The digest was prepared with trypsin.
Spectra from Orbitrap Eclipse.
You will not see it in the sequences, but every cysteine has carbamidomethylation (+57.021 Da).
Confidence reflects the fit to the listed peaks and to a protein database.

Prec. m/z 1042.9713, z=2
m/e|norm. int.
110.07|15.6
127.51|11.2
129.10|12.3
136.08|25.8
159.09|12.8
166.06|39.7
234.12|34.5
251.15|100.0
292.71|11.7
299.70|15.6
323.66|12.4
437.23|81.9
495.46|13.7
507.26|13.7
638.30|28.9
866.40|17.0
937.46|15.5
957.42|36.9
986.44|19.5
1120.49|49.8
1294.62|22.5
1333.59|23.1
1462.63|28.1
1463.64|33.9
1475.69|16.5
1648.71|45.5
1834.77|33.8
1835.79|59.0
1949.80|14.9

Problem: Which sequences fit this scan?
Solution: IHWWENVYGFDMSCIK 99%

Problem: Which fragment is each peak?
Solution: 110.07 (immonium H) | 129.10 (y1-18) | 136.08 (immonium Y) | 159.09 (immonium W) | 251.15 (b2) | 437.23 (b3) | 507.26 (y4) | 638.30 (y5) | 866.40 (b6) | 957.42 (y8) | 986.44 (y15(2+)) | 1120.49 (y9) | 1333.59 (y11) | 1462.63 (y12) | 1463.64 (y12 M+1) | 1648.71 (y13) | 1834.77 (y14)